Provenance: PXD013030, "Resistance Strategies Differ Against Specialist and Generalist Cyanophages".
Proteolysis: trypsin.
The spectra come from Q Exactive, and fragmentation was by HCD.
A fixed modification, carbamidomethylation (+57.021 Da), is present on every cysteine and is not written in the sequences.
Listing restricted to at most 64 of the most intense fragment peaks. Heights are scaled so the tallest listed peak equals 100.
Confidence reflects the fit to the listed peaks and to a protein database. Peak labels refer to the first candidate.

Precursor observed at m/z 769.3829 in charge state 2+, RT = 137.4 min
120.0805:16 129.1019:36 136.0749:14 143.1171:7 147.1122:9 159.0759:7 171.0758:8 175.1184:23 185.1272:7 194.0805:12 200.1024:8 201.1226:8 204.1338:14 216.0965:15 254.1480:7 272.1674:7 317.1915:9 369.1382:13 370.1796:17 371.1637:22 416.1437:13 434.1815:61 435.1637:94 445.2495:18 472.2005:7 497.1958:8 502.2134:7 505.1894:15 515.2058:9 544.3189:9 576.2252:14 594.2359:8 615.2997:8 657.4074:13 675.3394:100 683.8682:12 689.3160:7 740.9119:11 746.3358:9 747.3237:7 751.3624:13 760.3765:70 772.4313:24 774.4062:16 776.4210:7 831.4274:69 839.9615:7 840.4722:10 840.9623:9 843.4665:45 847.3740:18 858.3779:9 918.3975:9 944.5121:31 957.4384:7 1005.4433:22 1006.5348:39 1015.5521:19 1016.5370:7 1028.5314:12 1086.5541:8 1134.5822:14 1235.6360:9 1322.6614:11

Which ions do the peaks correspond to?
175.1184 = y1, 317.1915 = y3, 445.2495 = y4, 544.3189 = y5, 657.4074 = y6, 772.4313 = y7, 843.4665 = y8, 1006.5348 = y9, 1134.5822 = y10, 1235.6360 = y11, 1322.6614 = y12, 216.0965 = b2, 515.2058 = b5-17, 760.3765 = precursor-18(2+), 136.0749 = immonium Y

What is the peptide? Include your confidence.
#1 QSSTQYADLVQAAR [near certain, 99%]

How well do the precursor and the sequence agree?
Expected m/z 769.3839; deviation -1.3 ppm.

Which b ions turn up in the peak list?
b2.